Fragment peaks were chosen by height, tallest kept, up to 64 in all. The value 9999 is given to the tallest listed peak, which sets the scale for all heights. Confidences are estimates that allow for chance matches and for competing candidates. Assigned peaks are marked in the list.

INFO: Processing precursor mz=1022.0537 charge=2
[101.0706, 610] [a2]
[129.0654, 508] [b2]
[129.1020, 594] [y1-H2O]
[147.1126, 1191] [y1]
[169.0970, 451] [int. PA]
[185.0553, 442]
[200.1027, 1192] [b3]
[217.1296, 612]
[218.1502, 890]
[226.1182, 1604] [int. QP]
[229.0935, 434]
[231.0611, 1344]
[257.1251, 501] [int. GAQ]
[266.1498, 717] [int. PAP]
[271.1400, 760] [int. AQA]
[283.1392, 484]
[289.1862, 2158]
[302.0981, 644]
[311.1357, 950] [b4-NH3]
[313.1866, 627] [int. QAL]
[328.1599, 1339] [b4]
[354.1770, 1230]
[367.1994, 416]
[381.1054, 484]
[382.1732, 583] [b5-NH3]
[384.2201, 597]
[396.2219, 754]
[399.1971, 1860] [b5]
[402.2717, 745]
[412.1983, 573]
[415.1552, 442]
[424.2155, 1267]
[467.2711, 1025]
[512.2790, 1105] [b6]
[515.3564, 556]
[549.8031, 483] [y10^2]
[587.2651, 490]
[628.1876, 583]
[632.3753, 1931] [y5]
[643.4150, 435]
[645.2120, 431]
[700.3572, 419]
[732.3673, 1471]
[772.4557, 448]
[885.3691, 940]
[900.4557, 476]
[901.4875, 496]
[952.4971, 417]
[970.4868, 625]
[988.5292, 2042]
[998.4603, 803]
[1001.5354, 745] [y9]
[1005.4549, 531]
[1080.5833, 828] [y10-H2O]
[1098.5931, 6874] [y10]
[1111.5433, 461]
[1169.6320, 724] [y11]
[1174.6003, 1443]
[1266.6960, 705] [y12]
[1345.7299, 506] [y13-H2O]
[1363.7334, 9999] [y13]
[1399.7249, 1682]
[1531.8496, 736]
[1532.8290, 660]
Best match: AGAQALPAPPAPPGSQPFLQK
Chance of being right: 99%
Modifications: none; Chemical formula: C94H147N25O26; Monoisotopic mass: 2042.0949 Da; Explained intensity: 55%; Measured neutral mass: 2042.093 Da

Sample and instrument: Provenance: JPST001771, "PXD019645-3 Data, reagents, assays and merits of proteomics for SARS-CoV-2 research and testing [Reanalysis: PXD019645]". Digestion protease: trypsin. Instrument for these spectra: Orbitrap Fusion Lumos.